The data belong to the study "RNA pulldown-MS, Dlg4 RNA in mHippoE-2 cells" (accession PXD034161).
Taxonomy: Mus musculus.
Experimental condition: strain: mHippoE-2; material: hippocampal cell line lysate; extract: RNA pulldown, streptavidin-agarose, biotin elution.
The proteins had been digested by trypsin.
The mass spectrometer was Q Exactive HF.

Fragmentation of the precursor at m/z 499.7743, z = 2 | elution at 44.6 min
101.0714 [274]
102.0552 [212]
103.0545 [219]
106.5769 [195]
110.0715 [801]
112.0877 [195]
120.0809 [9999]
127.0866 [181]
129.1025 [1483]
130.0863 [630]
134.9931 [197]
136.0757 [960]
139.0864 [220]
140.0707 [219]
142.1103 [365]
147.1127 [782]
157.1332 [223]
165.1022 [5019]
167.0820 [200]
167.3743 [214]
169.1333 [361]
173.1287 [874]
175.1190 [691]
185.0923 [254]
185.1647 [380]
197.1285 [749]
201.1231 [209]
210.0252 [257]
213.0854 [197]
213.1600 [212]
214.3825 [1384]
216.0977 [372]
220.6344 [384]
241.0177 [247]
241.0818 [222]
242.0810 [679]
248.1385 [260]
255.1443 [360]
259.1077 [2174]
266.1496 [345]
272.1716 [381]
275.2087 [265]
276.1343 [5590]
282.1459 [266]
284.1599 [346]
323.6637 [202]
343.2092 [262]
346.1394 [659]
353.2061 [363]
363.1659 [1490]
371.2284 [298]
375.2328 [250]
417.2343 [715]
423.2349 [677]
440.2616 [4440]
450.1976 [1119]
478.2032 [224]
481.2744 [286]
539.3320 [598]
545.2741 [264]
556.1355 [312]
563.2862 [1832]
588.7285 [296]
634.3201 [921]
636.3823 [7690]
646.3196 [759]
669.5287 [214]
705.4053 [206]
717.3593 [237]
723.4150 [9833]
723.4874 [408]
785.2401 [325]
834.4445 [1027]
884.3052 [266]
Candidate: FQSPVPAPR
Assignment confidence: confident
Could also be: none
Modifications: none
Elemental formula: C46H71N13O12
Matched intensity: 67%
Bond coverage: 7 of 8
Protein match: Pleckstrin homology-like domain family B member 1 (Phldb1, Q6PDH0)
Protein positions: 385-393
Organism: Mus musculus
Interpreted peaks:
101.0714,Imm-Q
112.0877,Imm-R-NH3
120.0809,Imm-F
167.0820,SP-H2O internal
169.1333,PV-CO internal
175.1190,y1
185.0923,SP internal
197.1285,PV internal
216.0977,QS internal
220.6344,y4(2+)
248.1385,a2
255.1443,y2-NH3
259.1077,b2-NH3
266.1496,PAP internal
272.1716,y2
276.1343,b2
284.1599,SPV internal
343.2092,y3
346.1394,b3-NH3
353.2061,y7-H2O(2+)
363.1659,b3
417.2343,y8-H2O(2+)
423.2349,y4-NH3
440.2616,y4
539.3320,y5
636.3823,y6
705.4053,y7-H2O
723.4150,y7
834.4445,y8-NH3